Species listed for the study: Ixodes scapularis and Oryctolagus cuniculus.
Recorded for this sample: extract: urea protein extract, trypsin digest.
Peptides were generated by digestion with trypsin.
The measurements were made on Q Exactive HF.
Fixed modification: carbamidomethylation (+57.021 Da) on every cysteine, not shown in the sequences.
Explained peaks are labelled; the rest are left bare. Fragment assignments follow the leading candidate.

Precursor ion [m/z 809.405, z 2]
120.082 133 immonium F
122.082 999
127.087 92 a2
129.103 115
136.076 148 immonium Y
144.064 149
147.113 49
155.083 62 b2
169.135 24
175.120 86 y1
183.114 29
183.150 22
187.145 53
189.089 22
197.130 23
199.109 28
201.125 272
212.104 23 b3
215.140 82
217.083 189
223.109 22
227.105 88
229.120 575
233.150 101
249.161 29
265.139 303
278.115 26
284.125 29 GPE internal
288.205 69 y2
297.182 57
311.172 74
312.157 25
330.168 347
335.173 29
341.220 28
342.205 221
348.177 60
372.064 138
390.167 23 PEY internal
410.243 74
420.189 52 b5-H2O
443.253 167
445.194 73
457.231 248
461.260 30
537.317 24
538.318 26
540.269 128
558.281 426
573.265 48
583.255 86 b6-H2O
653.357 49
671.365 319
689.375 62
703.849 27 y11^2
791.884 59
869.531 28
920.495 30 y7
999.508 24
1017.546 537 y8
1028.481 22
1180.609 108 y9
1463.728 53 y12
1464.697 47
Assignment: GPGPEYPFNLEELR
Posterior probability: 99%
Chemical formula: C74H108N18O23 | Monoisotopic mass: 1616.7835 Da | Intensity explained: 21% | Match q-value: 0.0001 | Protein's organism: Ixodes scapularis | Observed mass: 1616.795 Da